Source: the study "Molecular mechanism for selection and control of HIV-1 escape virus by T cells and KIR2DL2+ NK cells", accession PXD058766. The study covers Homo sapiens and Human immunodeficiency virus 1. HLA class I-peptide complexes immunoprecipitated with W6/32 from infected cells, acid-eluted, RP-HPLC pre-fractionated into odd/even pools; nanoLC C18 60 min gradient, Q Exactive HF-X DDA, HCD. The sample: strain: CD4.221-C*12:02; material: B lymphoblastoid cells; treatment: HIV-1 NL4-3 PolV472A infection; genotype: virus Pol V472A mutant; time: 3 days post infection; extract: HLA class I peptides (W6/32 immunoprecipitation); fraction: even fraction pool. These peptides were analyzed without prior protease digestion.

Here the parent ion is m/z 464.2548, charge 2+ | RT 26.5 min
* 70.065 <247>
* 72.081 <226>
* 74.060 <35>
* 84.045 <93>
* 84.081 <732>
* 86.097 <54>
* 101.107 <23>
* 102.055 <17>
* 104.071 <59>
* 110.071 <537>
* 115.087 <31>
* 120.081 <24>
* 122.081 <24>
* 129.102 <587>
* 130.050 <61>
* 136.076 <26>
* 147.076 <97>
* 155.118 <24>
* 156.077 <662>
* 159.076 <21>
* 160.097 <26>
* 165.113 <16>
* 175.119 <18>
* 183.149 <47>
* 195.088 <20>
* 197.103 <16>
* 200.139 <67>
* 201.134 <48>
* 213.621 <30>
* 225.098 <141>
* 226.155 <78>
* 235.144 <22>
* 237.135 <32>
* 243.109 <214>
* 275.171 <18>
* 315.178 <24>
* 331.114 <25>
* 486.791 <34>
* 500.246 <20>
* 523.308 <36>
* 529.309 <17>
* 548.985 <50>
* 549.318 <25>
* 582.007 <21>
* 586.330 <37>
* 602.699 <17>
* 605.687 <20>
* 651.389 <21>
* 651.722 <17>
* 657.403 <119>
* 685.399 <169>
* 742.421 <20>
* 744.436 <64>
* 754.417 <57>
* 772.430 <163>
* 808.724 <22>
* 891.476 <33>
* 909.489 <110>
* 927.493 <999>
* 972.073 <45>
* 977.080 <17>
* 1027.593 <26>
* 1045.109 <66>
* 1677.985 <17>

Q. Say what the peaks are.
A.
72.081 → immonium V
86.097 → immonium L/I
110.071 → immonium H
156.077 → y1
159.076 → b2
225.098 → y2-H2O
243.109 → y2
315.178 → b3
586.330 → b6
657.403 → a7
685.399 → b7
744.436 → a8
754.417 → b8-H2O
772.430 → b8

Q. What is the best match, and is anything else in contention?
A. SARAISVSH (very strong)

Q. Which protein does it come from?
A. Teneurin-1 (TENM1, Q9UKZ4, Homo sapiens), residues 1427 to 1435.

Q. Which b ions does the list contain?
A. b2, b3, b6, b7 and b8.